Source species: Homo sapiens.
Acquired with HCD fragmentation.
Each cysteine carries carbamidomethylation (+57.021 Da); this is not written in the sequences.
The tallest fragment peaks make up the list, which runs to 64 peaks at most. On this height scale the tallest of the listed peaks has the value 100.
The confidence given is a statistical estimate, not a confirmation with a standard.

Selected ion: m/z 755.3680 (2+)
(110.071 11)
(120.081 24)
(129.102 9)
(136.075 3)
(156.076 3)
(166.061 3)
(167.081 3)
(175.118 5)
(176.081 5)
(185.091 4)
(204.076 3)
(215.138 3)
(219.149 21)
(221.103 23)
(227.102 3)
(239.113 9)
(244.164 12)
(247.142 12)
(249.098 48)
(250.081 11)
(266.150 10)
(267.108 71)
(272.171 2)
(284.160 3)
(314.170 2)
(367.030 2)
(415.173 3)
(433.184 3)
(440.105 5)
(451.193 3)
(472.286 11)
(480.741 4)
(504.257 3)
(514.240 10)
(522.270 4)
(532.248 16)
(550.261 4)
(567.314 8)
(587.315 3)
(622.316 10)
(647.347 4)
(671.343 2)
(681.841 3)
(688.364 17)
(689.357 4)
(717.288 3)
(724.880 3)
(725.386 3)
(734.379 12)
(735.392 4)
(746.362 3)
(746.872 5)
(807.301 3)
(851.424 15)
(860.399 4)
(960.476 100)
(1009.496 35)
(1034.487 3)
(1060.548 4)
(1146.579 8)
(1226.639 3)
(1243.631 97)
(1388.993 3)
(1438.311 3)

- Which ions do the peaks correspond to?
  110.071,immonium H
120.081,immonium F
167.081,internal PS-H2O
175.118,y1
185.091,internal PS
219.149,internal FV-CO
227.102,internal PE
239.113,a2
247.142,internal FV
249.098,b2-H2O
266.150,internal PSV-H2O
267.108,b2
284.160,internal PSV
433.184,b4-H2O
451.193,b4
480.741,y8^2
532.248,b5-H2O
550.261,b5
622.316,y11^2
647.347,y5
681.841,y12-H2O^2
734.379,y6
746.362,p-H2O^2
960.476,y8
1146.579,y10
1243.631,y11

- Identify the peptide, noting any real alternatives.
  1. EHPSVPESPEFVR: high

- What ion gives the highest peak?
  You are looking at y8 at m/z 960.476, which corresponds to the last 8 residues (PESPEFVR), charge 1+.

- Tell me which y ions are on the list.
  y1, y5, y6, y8, y10 and y11.

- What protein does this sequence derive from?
  StAR-related lipid transfer protein 7, mitochondrial (STARD7, Q9NQZ5), residues 251 to 263.